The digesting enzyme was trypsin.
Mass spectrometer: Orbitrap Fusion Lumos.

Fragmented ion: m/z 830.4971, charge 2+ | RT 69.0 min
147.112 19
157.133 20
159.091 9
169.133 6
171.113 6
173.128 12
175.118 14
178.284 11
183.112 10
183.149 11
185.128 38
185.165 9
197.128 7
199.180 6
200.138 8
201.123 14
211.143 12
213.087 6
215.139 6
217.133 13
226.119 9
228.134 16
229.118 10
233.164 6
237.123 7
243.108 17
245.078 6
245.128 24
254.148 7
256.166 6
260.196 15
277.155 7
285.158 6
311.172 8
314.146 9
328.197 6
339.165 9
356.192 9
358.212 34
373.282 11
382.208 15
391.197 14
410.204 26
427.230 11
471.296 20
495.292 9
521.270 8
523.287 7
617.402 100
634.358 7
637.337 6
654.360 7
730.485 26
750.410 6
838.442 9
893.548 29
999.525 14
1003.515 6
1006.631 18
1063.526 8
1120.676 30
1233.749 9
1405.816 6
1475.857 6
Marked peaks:
m/z 147.112: y1 +K
m/z 260.196: y2 +L
m/z 373.282: y3 +L
m/z 617.402: y5 +PF
m/z 730.485: y6 +L
m/z 893.548: y7 +Y
m/z 1006.631: y8 +L
m/z 1120.676: y9 +N
m/z 1233.749: y10 +L
m/z 1475.857: y13 +AGN
m/z 185.128: b2 +IA
m/z 256.166: b3 +A
m/z 427.230: b5 +GN
m/z 654.360: b7 +LN
m/z 410.204: b5-NH3
m/z 523.287: b6-NH3
m/z 637.337: b7-NH3
m/z 750.410: b8-NH3
m/z 157.133: a2
m/z 183.149: int LP-CO
m/z 200.138: int NL-CO
m/z 211.143: int LP
m/z 217.133: int PF-CO
m/z 228.134: int NL
m/z 243.108: int AGN
m/z 245.128: int PF
m/z 277.155: int LY
m/z 285.158: int GNL
m/z 314.146: int AAGN
m/z 356.192: int AGNL
m/z 358.212: int LPF
m/z 391.197: int NLY
m/z 471.296: int LPFL
Call: IAAGNLNLYLPFLLK
Estimated confidence: near certain, 99%
Mods: none | Molecular formula: C81H130N18O19 | Calculated monoisotopic mass: 1658.9760 Da | Cleavages seen: 11 of 14 | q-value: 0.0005